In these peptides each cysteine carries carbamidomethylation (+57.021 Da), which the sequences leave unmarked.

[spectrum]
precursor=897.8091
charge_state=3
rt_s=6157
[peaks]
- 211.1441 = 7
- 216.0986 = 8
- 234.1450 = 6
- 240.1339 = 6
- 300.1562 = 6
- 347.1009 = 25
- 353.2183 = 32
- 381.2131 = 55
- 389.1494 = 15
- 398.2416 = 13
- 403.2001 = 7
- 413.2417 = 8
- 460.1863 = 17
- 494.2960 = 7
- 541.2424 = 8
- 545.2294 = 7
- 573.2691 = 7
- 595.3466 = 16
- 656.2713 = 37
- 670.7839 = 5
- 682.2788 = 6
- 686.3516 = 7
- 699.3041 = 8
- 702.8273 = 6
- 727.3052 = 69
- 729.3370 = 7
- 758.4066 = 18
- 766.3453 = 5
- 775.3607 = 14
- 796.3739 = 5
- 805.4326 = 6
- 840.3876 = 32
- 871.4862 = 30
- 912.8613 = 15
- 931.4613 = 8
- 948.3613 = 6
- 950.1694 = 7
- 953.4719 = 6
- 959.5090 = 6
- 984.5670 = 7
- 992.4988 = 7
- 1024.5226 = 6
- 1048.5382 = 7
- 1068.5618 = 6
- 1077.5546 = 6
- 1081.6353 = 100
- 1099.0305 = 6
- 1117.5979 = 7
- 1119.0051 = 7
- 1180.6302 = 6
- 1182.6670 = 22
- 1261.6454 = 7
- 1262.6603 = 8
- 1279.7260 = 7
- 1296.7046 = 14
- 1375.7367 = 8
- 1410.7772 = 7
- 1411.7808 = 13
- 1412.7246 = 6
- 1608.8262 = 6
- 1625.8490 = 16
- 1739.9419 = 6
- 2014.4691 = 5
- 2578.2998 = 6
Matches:
#1 (pyro)-QGVICDALLISQNNTPILYTIFSK, firm, 99%
PTMs: cyclisation to pyroglutamate on the N-terminus
Calculated monoisotopic mass: 2690.3989 Da
Error: +2.4 ppm
Protein: Schlafen family member 5 (SLFN5, Q08AF3)
Protein's organism: Homo sapiens
Observed mass: 2690.405 Da
Order taken from the database: Q1-I4, S11-Q12, I21-F22, S23-K24
Ion assignments: 211.1441 is internal-PI, 216.0986 is internal-SQ, 234.1450 is y2, 240.1339 is a3, 300.1562 is internal-DAL, 347.1009 is internal-CDA, 353.2183 is a4, 381.2131 is b4, 389.1494 is internal-ICD, 413.2417 is internal-DALL, 460.1863 is internal-ICDA, 494.2960 is y4, 541.2424 is b5, 595.3466 is y5, 656.2713 is b6, 727.3052 is b7, 758.4066 is y6, 840.3876 is b8, 871.4862 is y7, 953.4719 is b9, 984.5670 is y8, 1048.5382 is b10-H2O, 1081.6353 is y9, 1182.6670 is y10, 1296.7046 is y11, 1410.7772 is y12, 1608.8262 is y14-NH3, 1625.8490 is y14

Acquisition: This one is from Homo sapiens. Experimental condition: strain: U2OS; treatment: hydroxyurea; time: 2 h; extract: His10-SUMO-2 conjugate purification (denaturing). Cleavage enzyme: trypsin. Fragment ions were generated by HCD.